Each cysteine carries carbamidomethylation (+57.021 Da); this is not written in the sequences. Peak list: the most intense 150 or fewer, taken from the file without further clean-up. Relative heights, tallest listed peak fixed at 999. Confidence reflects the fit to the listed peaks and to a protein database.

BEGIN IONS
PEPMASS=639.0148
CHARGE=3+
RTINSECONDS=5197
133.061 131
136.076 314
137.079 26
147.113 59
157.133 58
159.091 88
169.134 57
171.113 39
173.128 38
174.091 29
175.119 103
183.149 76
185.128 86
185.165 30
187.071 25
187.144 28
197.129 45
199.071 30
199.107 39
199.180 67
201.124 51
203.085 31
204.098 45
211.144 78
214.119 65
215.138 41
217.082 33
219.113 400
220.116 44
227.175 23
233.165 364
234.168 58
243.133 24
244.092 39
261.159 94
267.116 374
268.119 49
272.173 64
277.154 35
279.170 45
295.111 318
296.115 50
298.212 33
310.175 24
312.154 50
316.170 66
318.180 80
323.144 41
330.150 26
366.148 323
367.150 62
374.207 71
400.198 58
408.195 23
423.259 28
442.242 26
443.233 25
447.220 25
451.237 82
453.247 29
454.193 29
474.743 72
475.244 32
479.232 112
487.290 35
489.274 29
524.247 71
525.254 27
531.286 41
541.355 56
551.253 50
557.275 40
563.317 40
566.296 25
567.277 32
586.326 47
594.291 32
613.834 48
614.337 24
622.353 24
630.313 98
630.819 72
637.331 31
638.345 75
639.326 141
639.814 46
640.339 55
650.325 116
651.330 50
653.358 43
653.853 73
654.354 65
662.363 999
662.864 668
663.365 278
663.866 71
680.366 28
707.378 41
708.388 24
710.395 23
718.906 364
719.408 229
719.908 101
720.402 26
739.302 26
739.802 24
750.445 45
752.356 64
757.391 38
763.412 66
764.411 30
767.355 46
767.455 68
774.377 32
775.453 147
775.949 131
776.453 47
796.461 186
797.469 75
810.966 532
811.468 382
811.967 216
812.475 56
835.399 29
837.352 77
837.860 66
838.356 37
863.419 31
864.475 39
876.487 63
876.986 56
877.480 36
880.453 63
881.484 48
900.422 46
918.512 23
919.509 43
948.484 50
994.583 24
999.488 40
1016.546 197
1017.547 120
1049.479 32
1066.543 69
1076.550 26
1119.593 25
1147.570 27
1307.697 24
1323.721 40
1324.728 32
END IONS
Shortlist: {"YMAIIPTMLNPEIRPR": 0.99}
Chemical formula: C86H143N23O22S2 | Share of listed intensity explained: 59% | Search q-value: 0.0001 | Taxon: Giardia intestinalis | Stretches of unproven order: L9-N10, P11-E12, I13-R14
Peak assignments: 136.08: Y immonium; 137.08: Y immonium isotope; 157.13: AI-CO internal; 171.11: PT-CO internal; 175.12: y1; 183.15: IP-CO internal; 185.13: AI internal; 199.11: PT internal; 199.18: II-CO internal; 203.09: MA internal; 211.14: IP internal; 215.14: EI-CO internal; 227.18: II internal; 243.13: EI internal; 267.12: a2; 268.12: a2 isotope; 272.17: y2; 295.11: b2; 296.12: b2 isotope; 298.21: AII internal; 316.17: MAI internal; 330.15: PTM internal; 366.15: b3; 367.15: b3 isotope; 443.23: IPTM internal; 451.24: a4; 479.23: b4; 541.36: y4; 557.28: PTMLN internal; 563.32: y9++; 613.83: y10++; 614.34: y10++ isotope; 653.36: y11-H2O++; 653.85: y11-NH3++; 654.35: y11-NH3++ isotope; 662.36: y11++; 662.86: y11++ isotope; 663.37: y11++ 2nd isotope; 663.87: y11++ 3rd isotope; 710.40: y12-NH3++; 718.91: y12++; 719.41: y12++ isotope; 719.91: y12++ 2nd isotope; 767.46: y6; 775.45: y13++; 775.95: y13++ isotope; 776.45: y13++ 2nd isotope; 810.97: y14++; 811.47: y14++ isotope; 811.97: y14++ 2nd isotope; 812.48: y14++ 3rd isotope; 864.48: y7-NH3; 876.49: y15++; 876.99: y15++ isotope; 877.48: y15++ 2nd isotope; 994.58: y8; 1323.72: y11; 1324.73: y11 isotope

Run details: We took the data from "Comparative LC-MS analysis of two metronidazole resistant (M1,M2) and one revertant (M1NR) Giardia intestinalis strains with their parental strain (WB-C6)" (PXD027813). The sample is from Giardia lamblia ATCC 50803. Proteomic comparison of two UV-mutagenesis-derived, in vitro selected metronidazole-resistant Giardia intestinalis lines (M1, M2) and a spontaneous sensitive revertant (M1NR) with their parental line WB-C6, to find changes underlying metronidazole resistance. Four replicates per line were grown without metronidazole; M1 was also grown with 20 µM metronidazole. Recorded for this sample: material: trophozoite cells; medium: TYI-S-33; strain: WB-C6; genotype: parental, metronidazole sensitive. Enzyme: trypsin. The fragmentation method was HCD, and the measurements were made on Q Exactive Plus.